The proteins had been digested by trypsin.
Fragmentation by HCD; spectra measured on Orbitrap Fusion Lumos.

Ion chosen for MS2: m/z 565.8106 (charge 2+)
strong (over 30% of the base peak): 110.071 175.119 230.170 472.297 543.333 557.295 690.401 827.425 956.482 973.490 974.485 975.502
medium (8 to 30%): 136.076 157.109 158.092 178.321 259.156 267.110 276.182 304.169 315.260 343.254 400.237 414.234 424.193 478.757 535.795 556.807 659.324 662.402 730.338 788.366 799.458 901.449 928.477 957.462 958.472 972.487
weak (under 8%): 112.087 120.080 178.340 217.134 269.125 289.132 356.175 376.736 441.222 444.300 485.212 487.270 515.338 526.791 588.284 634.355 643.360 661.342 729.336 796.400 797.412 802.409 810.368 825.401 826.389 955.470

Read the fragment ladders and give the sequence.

With m/z 565.8106 and charge 2+, the precursor has a neutral mass of 1129.607 Da.

y fragments, read from the C-terminus, starting with one water and one proton (19.018):
y1 175.119: +156.101 = R
y3 441.222: +266.103 = perhaps E + H (order unknown)
y4 588.284: +147.062 = F
y5 659.324: +71.040 = A
y6 788.366: +129.042 = E
The last y ion falls 342.25 short of MH+, which corresponds to L/I with the terminal +229.16

Here is the b series, read from the N-terminus and starting from a proton (1.007):
b1 343.254: +342.247 = L/I with the terminal +229.16
b2 472.297: +129.043 = E
b3 543.333: +71.036 = A
b4 690.401: +147.068 = F
From the last b ion to the whole peptide (MH+ - H2O): 422.20 = a gap (residues unknown)

From these steps alone: (+229.16)-LEAF[gap 266.103]R. Any L could be I.

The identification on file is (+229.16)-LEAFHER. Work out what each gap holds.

The gap of 266.103 is HE, calculated 266.102.
Whole peptide: calculated 1129.608 Da, measured 1129.607.

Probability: 98%
Annotation: 175.119: y1 | 441.222: y3 | 588.284: y4 | 659.324: y5 | 788.366: y6 | 343.254: b1 | 472.297: b2 | 543.333: b3 | 690.401: b4 | 414.234: b5^2 | 478.757: b6^2 | 157.109: y1-H2O | 158.092: y1-NH3 | 424.193: y3-NH3 | 315.260: a1 | 444.300: a2 | 515.338: a3 | 556.807: precursor-H2O^2 | 557.295: precursor-NH3^2 | 267.110: int(HE) | 485.212: int(EAFH) | 110.071: imm(H) | 112.087: imm(R-NH3) | 120.080: imm(F) | 230.170: cleaved tag